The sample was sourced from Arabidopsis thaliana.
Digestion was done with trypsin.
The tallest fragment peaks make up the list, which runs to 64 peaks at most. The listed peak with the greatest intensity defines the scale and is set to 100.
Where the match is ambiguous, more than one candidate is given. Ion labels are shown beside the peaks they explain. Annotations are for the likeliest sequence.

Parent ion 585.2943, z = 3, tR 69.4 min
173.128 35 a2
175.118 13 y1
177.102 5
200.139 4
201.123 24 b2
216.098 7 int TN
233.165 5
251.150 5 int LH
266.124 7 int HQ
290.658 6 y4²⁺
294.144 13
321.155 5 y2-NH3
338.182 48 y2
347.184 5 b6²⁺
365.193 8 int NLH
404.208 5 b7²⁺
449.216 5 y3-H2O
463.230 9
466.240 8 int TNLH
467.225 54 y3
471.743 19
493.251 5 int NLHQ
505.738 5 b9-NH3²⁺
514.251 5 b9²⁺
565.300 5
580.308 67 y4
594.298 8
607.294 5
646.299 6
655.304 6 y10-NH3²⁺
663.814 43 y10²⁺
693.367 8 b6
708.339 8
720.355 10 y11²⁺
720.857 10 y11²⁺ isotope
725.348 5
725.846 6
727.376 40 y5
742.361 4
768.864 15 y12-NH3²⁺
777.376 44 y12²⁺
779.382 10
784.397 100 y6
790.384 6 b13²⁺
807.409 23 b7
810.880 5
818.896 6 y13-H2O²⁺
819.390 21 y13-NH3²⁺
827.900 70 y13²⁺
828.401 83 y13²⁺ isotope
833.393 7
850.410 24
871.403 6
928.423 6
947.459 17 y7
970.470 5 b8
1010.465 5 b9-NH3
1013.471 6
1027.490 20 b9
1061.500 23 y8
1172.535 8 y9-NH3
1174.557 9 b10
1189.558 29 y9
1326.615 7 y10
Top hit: VTNLHQNYGFIEYR, 0.99
Calculated monoisotopic mass: 1752.8584 Da | Precursor error: +1.5 ppm | Bonds covered: 13 of 13 | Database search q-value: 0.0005 | Measured neutral mass: 1752.861 Da | Residues whose order the peaks leave open: none